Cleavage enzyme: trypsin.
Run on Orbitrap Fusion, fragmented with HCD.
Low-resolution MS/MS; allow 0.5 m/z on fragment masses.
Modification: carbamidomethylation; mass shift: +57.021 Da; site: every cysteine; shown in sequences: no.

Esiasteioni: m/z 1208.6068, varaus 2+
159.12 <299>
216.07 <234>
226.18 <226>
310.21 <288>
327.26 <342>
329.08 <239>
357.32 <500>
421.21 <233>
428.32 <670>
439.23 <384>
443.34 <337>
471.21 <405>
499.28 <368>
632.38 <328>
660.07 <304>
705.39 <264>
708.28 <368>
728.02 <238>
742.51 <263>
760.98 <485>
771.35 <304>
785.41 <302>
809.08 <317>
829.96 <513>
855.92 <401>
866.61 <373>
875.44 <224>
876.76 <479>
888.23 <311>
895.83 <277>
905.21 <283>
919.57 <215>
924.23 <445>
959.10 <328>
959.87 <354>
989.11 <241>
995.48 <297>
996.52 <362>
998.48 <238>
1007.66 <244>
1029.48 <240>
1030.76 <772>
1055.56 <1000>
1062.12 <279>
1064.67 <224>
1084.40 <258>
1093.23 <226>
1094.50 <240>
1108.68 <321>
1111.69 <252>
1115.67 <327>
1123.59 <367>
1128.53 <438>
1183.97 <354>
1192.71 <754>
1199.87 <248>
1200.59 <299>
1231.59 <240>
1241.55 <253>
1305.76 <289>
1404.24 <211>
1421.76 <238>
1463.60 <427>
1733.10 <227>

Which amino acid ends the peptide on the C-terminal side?
K = lysine.

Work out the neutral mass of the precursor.
Multiplying (m/z − 1.00728) by 2 gives a neutral mass of 2415.199 Da.

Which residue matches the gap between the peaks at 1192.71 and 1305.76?
Delta = 113.05; match: leucine or isoleucine (L/I) (residue mass 113.08).

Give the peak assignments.
310.21 (y2), 439.23 (y3), 998.48 (y9), 1055.56 (y10), 1192.71 (y11), 1305.76 (y12), 866.61 (y16++), 924.23 (y17++), 959.87 (y18++), 1030.76 (y20++), 1123.59 (y21++), 357.32 (b3), 428.32 (b4), 499.28 (b5), 1111.69 (b11), 421.21 (y3-H2O), 1094.50 (b11-NH3), 1199.87 (precursor-H2O++), 159.12 (imm. W)

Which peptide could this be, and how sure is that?
VAWAAADNALQIHGGNGFALEYK (confident, 99%)

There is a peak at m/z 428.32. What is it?
Assignment for m/z 428.32: b4, i.e. the first 4 residues (VAWA), charge 1+.

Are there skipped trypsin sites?
Missed cleavages: none.

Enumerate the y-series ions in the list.
y2, y3, y9, y10, y11, y12, y16, y17, y18, y20 and y21.